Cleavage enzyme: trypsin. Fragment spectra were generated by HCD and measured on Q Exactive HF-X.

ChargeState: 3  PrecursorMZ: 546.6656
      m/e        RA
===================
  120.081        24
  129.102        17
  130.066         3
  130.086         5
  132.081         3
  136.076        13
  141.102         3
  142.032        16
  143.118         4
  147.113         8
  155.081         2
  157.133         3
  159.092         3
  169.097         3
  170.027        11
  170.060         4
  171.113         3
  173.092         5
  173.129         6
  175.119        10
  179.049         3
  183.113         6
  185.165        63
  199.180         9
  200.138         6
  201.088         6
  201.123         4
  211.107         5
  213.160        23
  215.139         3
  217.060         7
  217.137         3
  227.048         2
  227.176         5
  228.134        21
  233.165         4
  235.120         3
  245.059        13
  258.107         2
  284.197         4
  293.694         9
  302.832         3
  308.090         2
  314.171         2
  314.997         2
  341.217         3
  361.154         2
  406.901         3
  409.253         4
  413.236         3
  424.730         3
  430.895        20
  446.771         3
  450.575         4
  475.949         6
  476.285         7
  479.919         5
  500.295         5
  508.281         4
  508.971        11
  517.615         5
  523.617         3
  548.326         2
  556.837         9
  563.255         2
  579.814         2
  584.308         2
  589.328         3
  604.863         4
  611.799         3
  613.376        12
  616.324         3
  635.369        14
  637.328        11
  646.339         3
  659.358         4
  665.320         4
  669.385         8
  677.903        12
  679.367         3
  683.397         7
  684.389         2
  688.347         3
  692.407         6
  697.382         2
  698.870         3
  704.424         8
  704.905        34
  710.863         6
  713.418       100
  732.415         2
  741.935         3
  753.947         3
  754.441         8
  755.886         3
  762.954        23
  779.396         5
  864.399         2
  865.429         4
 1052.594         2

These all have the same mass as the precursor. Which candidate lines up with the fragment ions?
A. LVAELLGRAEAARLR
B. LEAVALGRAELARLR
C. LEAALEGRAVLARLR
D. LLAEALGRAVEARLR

A, which is LVAELLGRAEAARLR.

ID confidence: 0.99
Peaks accounted for: 175.119 is y1 | 293.694 is y5²⁺ | 500.295 is y9²⁺ | 556.837 is y10²⁺ | 613.376 is y11²⁺ | 677.903 is y12²⁺ | 713.418 is y13²⁺ | 475.949 is y13³⁺ | 762.954 is y14²⁺ | 508.971 is y14³⁺ | 213.160 is b2 | 284.197 is b3 | 413.236 is b4 | 548.326 is y10-NH3²⁺ | 604.863 is y11-NH3²⁺ | 669.385 is y12-NH3²⁺ | 704.905 is y13-NH3²⁺ | 753.947 is y14-H2O²⁺ | 754.441 is y14-NH3²⁺ | 589.328 is b12-NH3²⁺ | 185.165 is a2 | 143.118 is VA-CO internal | 171.113 is VA internal | 173.092 is AE-CO internal | 199.180 is LL-CO internal | 201.088 is AE internal | 227.176 is LL internal | 314.171 is AEL internal | 476.285 is y13³⁺ iso1